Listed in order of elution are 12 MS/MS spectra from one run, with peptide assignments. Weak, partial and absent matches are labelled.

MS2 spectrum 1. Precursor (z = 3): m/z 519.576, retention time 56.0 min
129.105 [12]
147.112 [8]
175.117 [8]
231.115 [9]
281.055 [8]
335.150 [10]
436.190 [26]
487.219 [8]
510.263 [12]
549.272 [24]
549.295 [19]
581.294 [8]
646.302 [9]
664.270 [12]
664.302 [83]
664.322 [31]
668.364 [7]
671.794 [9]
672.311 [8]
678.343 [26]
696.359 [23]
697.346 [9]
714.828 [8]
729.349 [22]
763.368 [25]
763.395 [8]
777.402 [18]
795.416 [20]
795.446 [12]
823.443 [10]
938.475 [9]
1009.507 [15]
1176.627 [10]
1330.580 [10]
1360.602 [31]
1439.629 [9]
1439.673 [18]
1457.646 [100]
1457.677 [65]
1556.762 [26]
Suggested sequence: none found

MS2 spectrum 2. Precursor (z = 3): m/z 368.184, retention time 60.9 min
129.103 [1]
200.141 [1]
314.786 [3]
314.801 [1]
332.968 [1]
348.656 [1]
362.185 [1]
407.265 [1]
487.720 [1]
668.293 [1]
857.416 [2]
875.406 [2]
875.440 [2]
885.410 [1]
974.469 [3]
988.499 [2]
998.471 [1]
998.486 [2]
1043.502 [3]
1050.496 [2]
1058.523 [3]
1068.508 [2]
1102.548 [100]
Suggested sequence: NLLSETIFK, carrying a calcium ion in place of two protons (+37.947 Da) at an undetermined site
Match confidence: 40%
Ions assigned:
129.103 [1] y1-H2O
200.141 [1] a2
314.786 [3] n/a
314.801 [1] n/a
332.968 [1] n/a
348.656 [1] n/a
362.185 [1] precursor-H2O+++
407.265 [1] y3
487.720 [1] n/a
668.293 [1] n/a
857.416 [2] y7-H2O
875.406 [2] y7
875.440 [2] n/a
885.410 [1] n/a
974.469 [3] n/a
988.499 [2] y8
998.471 [1] n/a
998.486 [2] n/a
1043.502 [3] n/a
1050.496 [2] n/a
1058.523 [3] n/a
1068.508 [2] n/a
1102.548 [100] precursor

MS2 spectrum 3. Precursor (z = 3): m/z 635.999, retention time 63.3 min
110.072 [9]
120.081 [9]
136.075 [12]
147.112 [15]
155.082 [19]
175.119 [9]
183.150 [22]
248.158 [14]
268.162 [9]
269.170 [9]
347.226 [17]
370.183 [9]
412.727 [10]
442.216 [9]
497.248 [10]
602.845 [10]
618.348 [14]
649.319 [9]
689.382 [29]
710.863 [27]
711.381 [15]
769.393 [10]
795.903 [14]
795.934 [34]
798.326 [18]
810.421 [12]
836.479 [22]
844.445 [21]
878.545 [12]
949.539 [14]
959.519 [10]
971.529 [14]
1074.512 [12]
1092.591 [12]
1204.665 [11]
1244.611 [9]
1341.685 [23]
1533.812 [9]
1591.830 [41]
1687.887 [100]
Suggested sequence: LPGISETAM[Carbamidomethyl]IFAGVDVTK
Match confidence: 35%
Ions assigned:
110.072 [9] n/a
120.081 [9] imm F
136.075 [12] n/a
147.112 [15] y1
155.082 [19] n/a
175.119 [9] n/a
183.150 [22] a2
248.158 [14] y2
268.162 [9] b3
269.170 [9] n/a
347.226 [17] y3
370.183 [9] n/a
412.727 [10] n/a
442.216 [9] n/a
497.248 [10] n/a
602.845 [10] n/a
618.348 [14] y6
649.319 [9] n/a
689.382 [29] y7
710.863 [27] y13-H2O++
711.381 [15] n/a
769.393 [10] b8
795.903 [14] n/a
795.934 [34] n/a
798.326 [18] n/a
810.421 [12] n/a
836.479 [22] n/a
844.445 [21] n/a
878.545 [12] n/a
949.539 [14] y9
959.519 [10] n/a
971.529 [14] n/a
1074.512 [12] n/a
1092.591 [12] n/a
1204.665 [11] n/a
1244.611 [9] n/a
1341.685 [23] n/a
1533.812 [9] n/a
1591.830 [41] n/a
1687.887 [100] n/a

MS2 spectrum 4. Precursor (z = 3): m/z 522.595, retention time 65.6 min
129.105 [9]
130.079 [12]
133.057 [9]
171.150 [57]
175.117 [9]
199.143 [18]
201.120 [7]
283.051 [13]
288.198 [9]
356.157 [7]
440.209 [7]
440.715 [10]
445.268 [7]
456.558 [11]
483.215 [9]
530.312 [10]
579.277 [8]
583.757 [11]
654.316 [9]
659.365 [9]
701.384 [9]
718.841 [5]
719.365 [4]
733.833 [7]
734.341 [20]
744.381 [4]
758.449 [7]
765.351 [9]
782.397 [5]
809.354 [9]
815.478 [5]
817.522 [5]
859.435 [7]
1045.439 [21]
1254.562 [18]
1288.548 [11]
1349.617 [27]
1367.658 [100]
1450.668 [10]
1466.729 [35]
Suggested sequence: VVISEQNVEELLR plus a calcium ion in place of two protons (+37.947 Da), site not determined
Match confidence: 90%
Ions assigned:
129.105 [9] n/a
130.079 [12] n/a
133.057 [9] n/a
171.150 [57] a2
175.117 [9] y1
199.143 [18] b2
201.120 [7] n/a
283.051 [13] n/a
288.198 [9] y2
356.157 [7] n/a
440.209 [7] n/a
440.715 [10] n/a
445.268 [7] n/a
456.558 [11] n/a
483.215 [9] n/a
530.312 [10] n/a
579.277 [8] n/a
583.757 [11] n/a
654.316 [9] n/a
659.365 [9] y5
701.384 [9] n/a
718.841 [5] n/a
719.365 [4] n/a
733.833 [7] n/a
734.341 [20] n/a
744.381 [4] n/a
758.449 [7] y6
765.351 [9] n/a
782.397 [5] n/a
809.354 [9] n/a
815.478 [5] n/a
817.522 [5] n/a
859.435 [7] n/a
1045.439 [21] n/a
1254.562 [18] y10
1288.548 [11] n/a
1349.617 [27] y11-H2O
1367.658 [100] y11
1450.668 [10] n/a
1466.729 [35] y12

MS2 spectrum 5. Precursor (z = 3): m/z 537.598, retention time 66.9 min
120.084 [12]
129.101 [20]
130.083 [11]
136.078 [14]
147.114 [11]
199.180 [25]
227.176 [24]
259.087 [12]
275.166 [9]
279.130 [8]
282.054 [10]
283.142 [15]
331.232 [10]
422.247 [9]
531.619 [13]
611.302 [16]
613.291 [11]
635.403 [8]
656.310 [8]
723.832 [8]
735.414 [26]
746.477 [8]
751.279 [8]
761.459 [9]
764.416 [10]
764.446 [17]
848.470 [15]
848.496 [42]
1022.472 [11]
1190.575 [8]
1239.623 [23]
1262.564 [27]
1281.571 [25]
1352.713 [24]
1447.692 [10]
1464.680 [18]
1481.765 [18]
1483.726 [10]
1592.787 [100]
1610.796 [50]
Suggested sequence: EEISILGGTLNDLAK + a calcium ion in place of two protons (+37.947 Da) (site open)
Match confidence: 40%
Ions assigned:
120.084 [12] n/a
129.101 [20] y1-H2O
130.083 [11] n/a
136.078 [14] n/a
147.114 [11] y1
199.180 [25] n/a
227.176 [24] n/a
259.087 [12] n/a
275.166 [9] n/a
279.130 [8] n/a
282.054 [10] n/a
283.142 [15] n/a
331.232 [10] y3
422.247 [9] n/a
531.619 [13] n/a
611.302 [16] y12-H2O++
613.291 [11] n/a
635.403 [8] n/a
656.310 [8] n/a
723.832 [8] n/a
735.414 [26] n/a
746.477 [8] n/a
751.279 [8] n/a
761.459 [9] n/a
764.416 [10] n/a
764.446 [17] n/a
848.470 [15] n/a
848.496 [42] n/a
1022.472 [11] y10-NH3
1190.575 [8] n/a
1239.623 [23] y12
1262.564 [27] b12-H2O
1281.571 [25] n/a
1352.713 [24] y13
1447.692 [10] n/a
1464.680 [18] b14
1481.765 [18] y14
1483.726 [10] n/a
1592.787 [100] n/a
1610.796 [50] precursor

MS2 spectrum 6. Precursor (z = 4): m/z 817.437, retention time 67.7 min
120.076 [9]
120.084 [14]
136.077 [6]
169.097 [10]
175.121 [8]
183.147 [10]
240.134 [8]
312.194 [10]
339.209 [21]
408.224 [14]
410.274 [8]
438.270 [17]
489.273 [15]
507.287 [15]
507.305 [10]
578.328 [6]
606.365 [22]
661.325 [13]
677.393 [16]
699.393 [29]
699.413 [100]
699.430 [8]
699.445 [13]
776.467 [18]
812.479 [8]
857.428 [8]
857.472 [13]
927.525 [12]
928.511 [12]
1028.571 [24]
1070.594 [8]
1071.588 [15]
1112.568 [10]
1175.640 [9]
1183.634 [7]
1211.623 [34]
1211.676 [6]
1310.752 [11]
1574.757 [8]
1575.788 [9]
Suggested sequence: APAPAAVVPPTGPGMAPVPTGVFTDIPISNIRR
Match confidence: 60%
Ions assigned:
120.076 [9] n/a
120.084 [14] imm F
136.077 [6] n/a
169.097 [10] b2
175.121 [8] y1
183.147 [10] n/a
240.134 [8] b3
312.194 [10] n/a
339.209 [21] n/a
408.224 [14] b5
410.274 [8] n/a
438.270 [17] n/a
489.273 [15] n/a
507.287 [15] n/a
507.305 [10] n/a
578.328 [6] b7
606.365 [22] n/a
661.325 [13] n/a
677.393 [16] b8
699.393 [29] n/a
699.413 [100] n/a
699.430 [8] n/a
699.445 [13] n/a
776.467 [18] n/a
812.479 [8] n/a
857.428 [8] n/a
857.472 [13] n/a
927.525 [12] n/a
928.511 [12] n/a
1028.571 [24] n/a
1070.594 [8] n/a
1071.588 [15] n/a
1112.568 [10] n/a
1175.640 [9] n/a
1183.634 [7] b14
1211.623 [34] n/a
1211.676 [6] n/a
1310.752 [11] n/a
1574.757 [8] n/a
1575.788 [9] n/a

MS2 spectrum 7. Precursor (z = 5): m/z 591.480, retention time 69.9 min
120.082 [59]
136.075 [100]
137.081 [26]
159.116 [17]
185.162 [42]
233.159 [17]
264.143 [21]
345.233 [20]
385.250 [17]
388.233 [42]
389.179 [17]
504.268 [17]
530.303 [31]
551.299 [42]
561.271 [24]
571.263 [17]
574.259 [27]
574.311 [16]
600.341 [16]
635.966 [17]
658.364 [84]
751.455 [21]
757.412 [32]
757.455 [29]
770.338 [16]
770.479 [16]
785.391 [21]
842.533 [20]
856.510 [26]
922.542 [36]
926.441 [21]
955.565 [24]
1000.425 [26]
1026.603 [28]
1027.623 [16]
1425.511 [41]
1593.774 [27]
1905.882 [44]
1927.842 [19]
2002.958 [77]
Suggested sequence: VSDSISAQYPVVDHEFDAVVVGAGGAGLR and a potassium ion in place of a proton (+37.956 Da), position not fixed by the fragments
Match confidence: 40%
Ions assigned:
120.082 [59] imm F
136.075 [100] imm Y
137.081 [26] n/a
159.116 [17] a2
185.162 [42] n/a
233.159 [17] n/a
264.143 [21] n/a
345.233 [20] n/a
385.250 [17] n/a
388.233 [42] n/a
389.179 [17] int(QYP)
504.268 [17] n/a
530.303 [31] y6
551.299 [42] n/a
561.271 [24] n/a
571.263 [17] b6-H2O
574.259 [27] n/a
574.311 [16] n/a
600.341 [16] n/a
635.966 [17] y19+++
658.364 [84] y8
751.455 [21] n/a
757.412 [32] n/a
757.455 [29] n/a
770.338 [16] n/a
770.479 [16] n/a
785.391 [21] n/a
842.533 [20] n/a
856.510 [26] y10
922.542 [36] n/a
926.441 [21] n/a
955.565 [24] y11
1000.425 [26] n/a
1026.603 [28] y12
1027.623 [16] n/a
1425.511 [41] n/a
1593.774 [27] n/a
1905.882 [44] n/a
1927.842 [19] b17
2002.958 [77] y20

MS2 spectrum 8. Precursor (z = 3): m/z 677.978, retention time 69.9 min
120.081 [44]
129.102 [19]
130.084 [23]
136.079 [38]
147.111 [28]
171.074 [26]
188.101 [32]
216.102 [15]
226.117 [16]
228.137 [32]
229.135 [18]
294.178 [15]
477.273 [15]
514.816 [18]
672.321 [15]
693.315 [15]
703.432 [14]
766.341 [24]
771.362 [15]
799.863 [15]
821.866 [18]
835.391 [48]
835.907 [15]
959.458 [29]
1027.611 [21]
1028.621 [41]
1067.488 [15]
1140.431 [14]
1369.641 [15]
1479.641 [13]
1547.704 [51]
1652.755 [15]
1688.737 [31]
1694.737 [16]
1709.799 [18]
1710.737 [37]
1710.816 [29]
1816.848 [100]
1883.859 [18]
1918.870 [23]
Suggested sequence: NTFAEVTGLSPGVTYYFK plus a calcium ion in place of two protons (+37.947 Da), site not determined
Match confidence: 25%
Ions assigned:
120.081 [44] imm F
129.102 [19] y1-H2O
130.084 [23] y1-NH3
136.079 [38] n/a
147.111 [28] y1
171.074 [26] n/a
188.101 [32] a2
216.102 [15] b2
226.117 [16] n/a
228.137 [32] n/a
229.135 [18] n/a
294.178 [15] y2
477.273 [15] n/a
514.816 [18] n/a
672.321 [15] precursor-NH3+++
693.315 [15] n/a
703.432 [14] n/a
766.341 [24] n/a
771.362 [15] n/a
799.863 [15] y14++
821.866 [18] n/a
835.391 [48] y15++
835.907 [15] n/a
959.458 [29] y17++
1027.611 [21] n/a
1028.621 [41] n/a
1067.488 [15] n/a
1140.431 [14] n/a
1369.641 [15] n/a
1479.641 [13] n/a
1547.704 [51] n/a
1652.755 [15] y15-NH3
1688.737 [31] n/a
1694.737 [16] n/a
1709.799 [18] n/a
1710.737 [37] n/a
1710.816 [29] n/a
1816.848 [100] y16
1883.859 [18] n/a
1918.870 [23] n/a

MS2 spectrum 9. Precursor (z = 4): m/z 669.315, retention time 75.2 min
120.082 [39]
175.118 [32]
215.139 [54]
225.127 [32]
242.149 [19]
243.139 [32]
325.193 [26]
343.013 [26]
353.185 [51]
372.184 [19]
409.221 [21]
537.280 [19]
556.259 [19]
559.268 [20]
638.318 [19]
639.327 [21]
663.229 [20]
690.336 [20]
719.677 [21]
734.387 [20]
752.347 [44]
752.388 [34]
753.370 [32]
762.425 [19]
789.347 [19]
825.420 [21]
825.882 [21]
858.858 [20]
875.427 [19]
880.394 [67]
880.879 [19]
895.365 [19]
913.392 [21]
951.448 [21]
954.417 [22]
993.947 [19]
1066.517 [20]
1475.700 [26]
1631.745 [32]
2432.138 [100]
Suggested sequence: ELGAFGLQVPSELGGVGLC[Carbamidomethyl]NTQYAR + a calcium ion in place of two protons (+37.947 Da) (site open)
Match confidence: 40%
Ions assigned:
120.082 [39] imm F
175.118 [32] y1
215.139 [54] a2
225.127 [32] b2-H2O
242.149 [19] int(LQ)
243.139 [32] n/a
325.193 [26] n/a
343.013 [26] n/a
353.185 [51] b4-H2O
372.184 [19] n/a
409.221 [21] y3
537.280 [19] y4
556.259 [19] n/a
559.268 [20] n/a
638.318 [19] y5
639.327 [21] n/a
663.229 [20] n/a
690.336 [20] n/a
719.677 [21] n/a
734.387 [20] n/a
752.347 [44] n/a
752.388 [34] n/a
753.370 [32] n/a
762.425 [19] n/a
789.347 [19] n/a
825.420 [21] n/a
825.882 [21] n/a
858.858 [20] n/a
875.427 [19] n/a
880.394 [67] y16++
880.879 [19] n/a
895.365 [19] y7-NH3
913.392 [21] n/a
951.448 [21] n/a
954.417 [22] n/a
993.947 [19] y18++
1066.517 [20] n/a
1475.700 [26] b15-H2O
1631.745 [32] n/a
2432.138 [100] y23

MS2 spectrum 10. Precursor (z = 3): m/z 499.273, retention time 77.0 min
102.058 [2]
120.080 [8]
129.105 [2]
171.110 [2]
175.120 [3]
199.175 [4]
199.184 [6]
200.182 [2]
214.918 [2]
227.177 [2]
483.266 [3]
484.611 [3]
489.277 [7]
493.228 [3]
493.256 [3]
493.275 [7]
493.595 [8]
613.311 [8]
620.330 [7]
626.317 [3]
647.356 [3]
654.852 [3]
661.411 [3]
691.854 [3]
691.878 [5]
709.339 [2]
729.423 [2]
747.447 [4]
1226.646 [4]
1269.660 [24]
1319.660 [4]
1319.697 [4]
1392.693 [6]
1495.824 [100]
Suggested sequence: ILLDVARTSLQTK with a calcium ion in place of two protons (+37.947 Da); the site is not settled
Match confidence: 25%
Ions assigned:
102.058 [2] n/a
120.080 [8] n/a
129.105 [2] n/a
171.110 [2] n/a
175.120 [3] n/a
199.175 [4] n/a
199.184 [6] a2
200.182 [2] n/a
214.918 [2] n/a
227.177 [2] b2
483.266 [3] n/a
484.611 [3] n/a
489.277 [7] n/a
493.228 [3] b4
493.256 [3] n/a
493.275 [7] precursor-H2O+++
493.595 [8] precursor-NH3+++
613.311 [8] n/a
620.330 [7] n/a
626.317 [3] y11-H2O++
647.356 [3] n/a
654.852 [3] n/a
661.411 [3] n/a
691.854 [3] n/a
691.878 [5] y12++
709.339 [2] n/a
729.423 [2] n/a
747.447 [4] n/a
1226.646 [4] n/a
1269.660 [24] y11
1319.660 [4] n/a
1319.697 [4] n/a
1392.693 [6] n/a
1495.824 [100] precursor

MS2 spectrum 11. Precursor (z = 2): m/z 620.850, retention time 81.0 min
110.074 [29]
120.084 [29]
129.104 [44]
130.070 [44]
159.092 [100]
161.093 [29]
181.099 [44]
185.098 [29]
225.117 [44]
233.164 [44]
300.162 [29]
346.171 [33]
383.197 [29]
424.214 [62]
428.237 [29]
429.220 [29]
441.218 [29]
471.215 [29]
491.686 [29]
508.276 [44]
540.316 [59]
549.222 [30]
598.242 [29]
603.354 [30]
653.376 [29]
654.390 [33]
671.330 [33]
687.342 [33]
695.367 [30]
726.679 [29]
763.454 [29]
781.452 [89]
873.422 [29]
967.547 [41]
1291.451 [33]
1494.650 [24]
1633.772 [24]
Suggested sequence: QLQAVLQWIAA
Match confidence: 75%
Ions assigned:
110.074 [29] n/a
120.084 [29] n/a
129.104 [44] n/a
130.070 [44] n/a
159.092 [100] imm W
161.093 [29] y2
181.099 [44] n/a
185.098 [29] n/a
225.117 [44] n/a
233.164 [44] n/a
300.162 [29] n/a
346.171 [33] n/a
383.197 [29] n/a
424.214 [62] b4-NH3
428.237 [29] n/a
429.220 [29] n/a
441.218 [29] n/a
471.215 [29] n/a
491.686 [29] n/a
508.276 [44] n/a
540.316 [59] b5
549.222 [30] n/a
598.242 [29] n/a
603.354 [30] n/a
653.376 [29] n/a
654.390 [33] n/a
671.330 [33] n/a
687.342 [33] n/a
695.367 [30] n/a
726.679 [29] n/a
763.454 [29] b7-H2O
781.452 [89] b7
873.422 [29] n/a
967.547 [41] b8
1291.451 [33] n/a
1494.650 [24] n/a
1633.772 [24] n/a

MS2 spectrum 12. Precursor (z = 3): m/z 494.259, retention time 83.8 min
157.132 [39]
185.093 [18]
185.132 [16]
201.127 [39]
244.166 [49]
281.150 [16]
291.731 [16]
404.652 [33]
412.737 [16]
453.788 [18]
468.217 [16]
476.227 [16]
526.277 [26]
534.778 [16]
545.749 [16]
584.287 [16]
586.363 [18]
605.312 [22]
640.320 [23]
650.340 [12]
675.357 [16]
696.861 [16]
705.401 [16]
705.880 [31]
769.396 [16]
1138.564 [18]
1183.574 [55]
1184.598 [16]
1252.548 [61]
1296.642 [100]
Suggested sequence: no peptide assigned

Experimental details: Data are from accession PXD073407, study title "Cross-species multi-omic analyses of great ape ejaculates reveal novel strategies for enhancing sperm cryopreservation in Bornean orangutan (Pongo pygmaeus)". Species in the dataset: Pan troglodytes and Pongo pygmaeus. Experimental condition: material: sperm cells. Digestion: trypsin. Acquisition was done on Orbitrap Fusion.